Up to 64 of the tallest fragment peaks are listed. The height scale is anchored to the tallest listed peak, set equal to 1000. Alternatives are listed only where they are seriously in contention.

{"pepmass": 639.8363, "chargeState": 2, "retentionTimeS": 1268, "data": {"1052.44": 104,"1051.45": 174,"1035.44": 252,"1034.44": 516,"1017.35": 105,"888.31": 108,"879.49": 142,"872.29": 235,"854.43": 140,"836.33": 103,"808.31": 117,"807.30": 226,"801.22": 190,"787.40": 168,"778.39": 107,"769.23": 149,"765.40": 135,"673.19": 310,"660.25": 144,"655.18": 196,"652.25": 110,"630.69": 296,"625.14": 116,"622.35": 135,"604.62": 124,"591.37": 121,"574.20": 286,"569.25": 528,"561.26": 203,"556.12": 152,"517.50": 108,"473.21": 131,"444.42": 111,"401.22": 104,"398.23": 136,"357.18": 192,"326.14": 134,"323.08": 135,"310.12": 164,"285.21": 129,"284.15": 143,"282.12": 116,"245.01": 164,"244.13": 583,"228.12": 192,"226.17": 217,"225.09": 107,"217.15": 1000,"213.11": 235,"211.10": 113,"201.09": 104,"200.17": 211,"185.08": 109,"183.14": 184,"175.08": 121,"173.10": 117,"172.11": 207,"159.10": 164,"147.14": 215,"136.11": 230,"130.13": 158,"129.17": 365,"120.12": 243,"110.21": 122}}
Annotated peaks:
mz,ion
110.21,imm. H
120.12,imm. F
129.17,y1-H2O
136.11,imm. Y
147.14,y1
217.15,a2
284.15,y2 or b3-H2O
398.23,y3
561.26,y4
630.69,precursor-H2O^2+
660.25,y5
807.30,y6
808.31,y6 iso1
1034.44,y9
1035.44,y9 iso1
Suggested sequence: MIGGLFVYNHK
Assignment confidence: confident
Alternative assignments: nothing close
PTMs: none
Monoisotopic mass: 1277.6591 Da
Error: -0.8 ppm
Matched intensity: 34%
Backbone bonds with an ion: 6 of 10
Organism: Drosophila melanogaster
Precursor neutral mass: 1277.658 Da

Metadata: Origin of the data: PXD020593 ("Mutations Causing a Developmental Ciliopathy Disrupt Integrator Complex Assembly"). Species listed for the study: Drosophila melanogaster and Homo sapiens. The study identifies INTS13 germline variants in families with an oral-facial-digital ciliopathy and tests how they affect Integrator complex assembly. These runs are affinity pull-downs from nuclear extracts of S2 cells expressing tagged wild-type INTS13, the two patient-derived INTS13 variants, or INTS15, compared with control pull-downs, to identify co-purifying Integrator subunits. The sample: strain: S2. Protease used: trypsin. Acquired on Orbitrap Fusion. MS2 resolution: low (0.5 m/z tolerance).